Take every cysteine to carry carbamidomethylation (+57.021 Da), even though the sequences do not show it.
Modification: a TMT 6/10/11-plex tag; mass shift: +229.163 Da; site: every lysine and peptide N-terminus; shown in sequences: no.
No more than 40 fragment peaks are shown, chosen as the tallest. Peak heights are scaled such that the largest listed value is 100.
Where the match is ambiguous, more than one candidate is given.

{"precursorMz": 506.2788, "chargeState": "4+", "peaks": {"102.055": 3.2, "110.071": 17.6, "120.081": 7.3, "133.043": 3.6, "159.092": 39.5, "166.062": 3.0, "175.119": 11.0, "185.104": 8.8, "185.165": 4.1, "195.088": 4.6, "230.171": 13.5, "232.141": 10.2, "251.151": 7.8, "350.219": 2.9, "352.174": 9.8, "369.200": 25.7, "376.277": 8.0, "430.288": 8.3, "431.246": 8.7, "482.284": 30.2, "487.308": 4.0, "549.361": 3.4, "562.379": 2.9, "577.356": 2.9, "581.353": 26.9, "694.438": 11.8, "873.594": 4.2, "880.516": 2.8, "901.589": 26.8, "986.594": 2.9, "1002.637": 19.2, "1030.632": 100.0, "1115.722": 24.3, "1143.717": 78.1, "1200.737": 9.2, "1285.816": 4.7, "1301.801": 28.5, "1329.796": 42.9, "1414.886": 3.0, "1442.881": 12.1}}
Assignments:
110.071  imm(H)
230.171  whole tag
430.288  b2
376.277  y1
120.081  imm(F)
133.043  imm(C(cam))
549.361  a3
562.379  y3
577.356  b3
Possible sequences:
- ISFCLDIHNMSVK | strong, 90%
Modifications: only the fixed ones
Molecular formula: C84[13C]8H150N20[15N]2O24S2
Calculated monoisotopic mass: 2021.0844 Da
Matched intensity: 11%
Bonds covered: 4 of 12
Species: Homo sapiens
Stretches of unproven order: I1-S2, C4-M10, S11-V12

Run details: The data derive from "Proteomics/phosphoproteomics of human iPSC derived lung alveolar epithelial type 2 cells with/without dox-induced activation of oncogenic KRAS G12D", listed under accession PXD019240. Taxon: Homo sapiens. Recorded for this sample: strain: iPSC line with NKX2-1 GFP and SFTPC tdTomato reporters; material: iPSC-derived alveolar epithelial type 2 cells; genotype: doxycycline-inducible KRAS G12D in AAVS1; extract: whole proteome; tmt mix: doxycycline vs vehicle. Peptides were generated by digestion with trypsin. What were the spectra measured on? Q Exactive HF-X. The software merged each recognised isotope cluster into one peak at charge 1.